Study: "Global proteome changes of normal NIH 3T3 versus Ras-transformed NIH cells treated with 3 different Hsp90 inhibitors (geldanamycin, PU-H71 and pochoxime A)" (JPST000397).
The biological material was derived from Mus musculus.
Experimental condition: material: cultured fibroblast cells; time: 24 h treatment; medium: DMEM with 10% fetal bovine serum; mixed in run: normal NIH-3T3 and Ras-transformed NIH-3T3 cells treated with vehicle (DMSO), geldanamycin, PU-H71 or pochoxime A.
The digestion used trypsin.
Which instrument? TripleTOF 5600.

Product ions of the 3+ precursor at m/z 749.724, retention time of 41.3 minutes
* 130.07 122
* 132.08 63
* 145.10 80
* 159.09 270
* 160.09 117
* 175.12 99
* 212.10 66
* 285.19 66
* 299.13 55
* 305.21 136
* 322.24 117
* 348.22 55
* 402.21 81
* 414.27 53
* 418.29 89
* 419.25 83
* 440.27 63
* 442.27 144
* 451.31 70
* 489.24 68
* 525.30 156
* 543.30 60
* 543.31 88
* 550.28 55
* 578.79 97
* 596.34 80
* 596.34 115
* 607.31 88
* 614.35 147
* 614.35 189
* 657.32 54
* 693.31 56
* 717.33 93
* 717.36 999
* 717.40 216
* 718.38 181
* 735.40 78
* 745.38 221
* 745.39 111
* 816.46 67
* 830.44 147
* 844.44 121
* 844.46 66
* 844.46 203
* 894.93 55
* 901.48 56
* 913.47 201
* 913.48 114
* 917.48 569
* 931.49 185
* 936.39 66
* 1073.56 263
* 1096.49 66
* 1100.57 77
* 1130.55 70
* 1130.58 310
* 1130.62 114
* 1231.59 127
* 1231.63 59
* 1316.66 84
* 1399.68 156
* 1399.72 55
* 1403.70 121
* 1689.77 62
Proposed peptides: {"(itraq8)-HTAMVSWGGVSIPNSPFR": 0.99}
Calculated monoisotopic mass: 2246.1573 Da
Matched intensity: 63%
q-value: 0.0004
From protein: Filamin-A (Flna, Q8BTM8)
Taxon: Mus musculus
Peaks accounted for: 717.36 = y6+, 917.48 = y8+, 1130.58 = y11+, 159.09 = W immonium, 1073.56 = y10+, 717.40 = a4+, 844.46 = b5+, 614.35 = b3+, 931.49 = b6+, 525.30 = b2-H2O+, 830.44 = y7+, 442.27 = b1+, 305.21 = whole tag, 1403.70 = y13+, 596.34 = b3-H2O+, 913.48 = b6-H2O+, 745.39 = b4+, 175.12 = y1+, 578.79 = b8-H2O++, 607.31 = b9-H2O++, 543.31 = b2+, 1316.66 = y12+, 402.21 = y3-NH3+, 489.24 = y4-NH3+, 816.46 = a5+, 212.10 = int(PN), 1231.63 = b9+, 550.28 = b7-H2O++, 299.13 = int(PNS), 1399.72 = b11-H2O+, 894.93 = y17-NH3++, 414.27 = a1+